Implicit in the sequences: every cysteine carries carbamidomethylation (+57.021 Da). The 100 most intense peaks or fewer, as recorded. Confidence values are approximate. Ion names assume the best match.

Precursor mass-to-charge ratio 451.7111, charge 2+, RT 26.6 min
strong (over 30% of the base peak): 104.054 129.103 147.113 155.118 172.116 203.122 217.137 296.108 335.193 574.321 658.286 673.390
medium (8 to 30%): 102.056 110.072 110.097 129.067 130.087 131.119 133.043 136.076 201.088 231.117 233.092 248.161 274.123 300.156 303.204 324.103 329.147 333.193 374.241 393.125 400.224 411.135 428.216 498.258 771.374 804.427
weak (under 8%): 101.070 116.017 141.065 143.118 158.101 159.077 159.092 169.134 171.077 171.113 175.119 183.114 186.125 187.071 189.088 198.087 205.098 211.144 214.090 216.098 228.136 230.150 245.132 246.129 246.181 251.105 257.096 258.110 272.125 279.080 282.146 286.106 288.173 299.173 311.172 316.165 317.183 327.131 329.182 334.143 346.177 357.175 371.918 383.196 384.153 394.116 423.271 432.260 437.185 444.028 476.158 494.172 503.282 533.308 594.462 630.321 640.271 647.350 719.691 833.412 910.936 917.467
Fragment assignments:
a2	217.137
imm. M	104.054
y1	147.113
y5	658.286
y1-H2O	129.103
y3	335.193
y1-NH3	130.087
y2	248.161
y4	498.258
imm. C(cam)	133.043
imm. Y	136.076
y6	771.374
int. CYS	411.135
int. CYS-H2O	393.125
y2-H2O	230.150
b2	245.132
y3-H2O	317.183
y5-H2O	640.271
int. LCY	437.185
Proposed peptide: MLCYSTK - 0.99
Precursor mass error: +4.3 ppm; Matched intensity: 42%; Protein: Aldehyde oxidase/xanthine dehydrogenase a/b hammerhead domain-containing protein (HMPREF9195_01260, A0AA87TGM8); Residues: 309-315
Another precursor seems to contribute: VMVAEAGVK (2+), giving b2 231.117, y2 246.181, y3 303.204, y4 374.241, y5 503.282, y6 574.321, y7 673.390, y8 804.427

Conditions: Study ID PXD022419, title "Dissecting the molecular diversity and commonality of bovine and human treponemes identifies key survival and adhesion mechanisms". Sample details: material: cell pellet. Digestion: trypsin. Spectra from Q Exactive.